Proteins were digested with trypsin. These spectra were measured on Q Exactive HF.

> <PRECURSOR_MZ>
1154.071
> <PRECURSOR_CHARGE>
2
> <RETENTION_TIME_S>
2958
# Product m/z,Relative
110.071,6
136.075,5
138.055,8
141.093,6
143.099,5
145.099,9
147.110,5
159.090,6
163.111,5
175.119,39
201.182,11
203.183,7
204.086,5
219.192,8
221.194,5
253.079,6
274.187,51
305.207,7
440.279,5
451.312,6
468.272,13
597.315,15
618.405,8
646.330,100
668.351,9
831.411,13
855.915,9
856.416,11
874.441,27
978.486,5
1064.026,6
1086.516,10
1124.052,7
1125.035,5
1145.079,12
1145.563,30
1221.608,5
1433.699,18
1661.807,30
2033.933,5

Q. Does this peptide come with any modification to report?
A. Yes, the peptide is modified: an iTRAQ 8-plex tag on the N-terminus.

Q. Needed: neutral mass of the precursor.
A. 2306.127 Da. Working: subtract the proton mass 1.00728 from the m/z, then multiply by 2.

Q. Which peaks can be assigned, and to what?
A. 175.119 = y1 | 274.187 = y2 | 646.330 = y5 | 874.441 = y7 | 1086.516 = y9 | 855.915 = y14 2+ | 468.272 = b1 | 597.315 = b2 | 668.351 = b3 | 831.411 = b4 | 978.486 = b5 | 1221.608 = b7 | 1433.699 = b9 | 1661.807 = b11 | 2033.933 = b14 | 440.279 = a1 | 1145.563 = precursor-NH3 2+ | 136.075 = imm. Y | 159.090 = imm. W | 856.416 = y14 2+ 13C

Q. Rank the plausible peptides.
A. (+304.21)-YEAYFSRPDIDGWEVR
ID confidence: 0.99

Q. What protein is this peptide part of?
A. Cytochrome c oxidase subunit 5A, mitochondrial (M1FZ15), residues 48 to 63 (not unique: other genes encoding it, 1).

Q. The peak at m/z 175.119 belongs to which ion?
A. Assignment for m/z 175.119: y1, i.e. the last residue (R), charge 1+.

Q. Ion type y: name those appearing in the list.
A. y1, y2, y5, y7, y9 and y14.